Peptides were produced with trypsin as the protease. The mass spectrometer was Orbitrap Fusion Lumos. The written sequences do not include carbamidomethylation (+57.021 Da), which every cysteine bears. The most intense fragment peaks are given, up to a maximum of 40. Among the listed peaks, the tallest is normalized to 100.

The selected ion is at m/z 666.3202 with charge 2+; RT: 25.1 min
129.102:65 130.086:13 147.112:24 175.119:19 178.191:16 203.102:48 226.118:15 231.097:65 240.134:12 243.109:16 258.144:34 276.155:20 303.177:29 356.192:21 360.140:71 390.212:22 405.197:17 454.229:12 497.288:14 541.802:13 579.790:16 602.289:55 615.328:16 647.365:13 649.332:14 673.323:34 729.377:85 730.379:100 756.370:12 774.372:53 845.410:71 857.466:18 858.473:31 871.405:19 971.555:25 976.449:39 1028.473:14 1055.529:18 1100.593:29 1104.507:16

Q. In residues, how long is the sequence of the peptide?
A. The peptide has 12 residues.

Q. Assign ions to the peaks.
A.
m/z 175.119: y1
m/z 303.177: y2
m/z 356.192: b3
m/z 390.212: y3
m/z 602.289: y5
m/z 673.323: y6
m/z 774.372: y7
m/z 845.410: y8
m/z 976.449: y9
m/z 1104.507: y10

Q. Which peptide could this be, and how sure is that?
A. INQMATAPDSQR
Estimated confidence: 99%

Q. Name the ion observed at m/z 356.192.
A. m/z 356.192 = b3; the first 3 residues (INQ), charge 1+.

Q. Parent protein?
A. Structural maintenance of chromosomes protein 3 (SMC3, Q9UQE7), residues 144 to 155.